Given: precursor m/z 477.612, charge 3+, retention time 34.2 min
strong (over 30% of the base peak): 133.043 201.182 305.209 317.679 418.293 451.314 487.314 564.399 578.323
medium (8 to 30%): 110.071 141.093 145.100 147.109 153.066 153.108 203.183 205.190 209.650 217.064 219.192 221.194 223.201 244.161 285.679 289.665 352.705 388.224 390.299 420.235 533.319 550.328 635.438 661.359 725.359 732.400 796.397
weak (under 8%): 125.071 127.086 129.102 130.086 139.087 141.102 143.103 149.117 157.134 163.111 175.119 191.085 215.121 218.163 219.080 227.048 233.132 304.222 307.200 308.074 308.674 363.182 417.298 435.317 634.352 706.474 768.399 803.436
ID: (+304.21)-LC(+57.02)M(+15.99)AALK(+304.21)
Reliability: firm, 99%
Modified residues: an iTRAQ 8-plex tag on the N-terminus, carbamidomethylation on C2, oxidation on M3 and an iTRAQ 8-plex tag on K7
Molecular formula: C48[13C]14H111N15[15N]2O16S2
Calculated mass: 1429.8247 Da
Intensity explained: 42%
Bond coverage: 6 of 6
Precursor neutral mass: 1429.814 Da
Matched peaks: 133.043 imm. C(cam); 305.209 cleaved tag; 390.299 a1; 418.293 b1; 451.314 y1; 550.328 a2; 564.399 y2; 578.323 b2; 635.438 y3; 661.359 b3-CH4SO; 706.474 y4; 725.359 b3; 732.400 b4-CH4SO; 768.399 a4; 796.397 b4; 803.436 b5-CH4SO

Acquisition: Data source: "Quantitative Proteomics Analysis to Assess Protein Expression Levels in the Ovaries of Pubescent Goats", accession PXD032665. The material is from Capra hircus. Experimental condition: strain: Anhui white goat; material: ovary; itraq mix: prepubertal and pubertal ovaries. Peptides were generated by digestion with trypsin. Run on Q Exactive HF.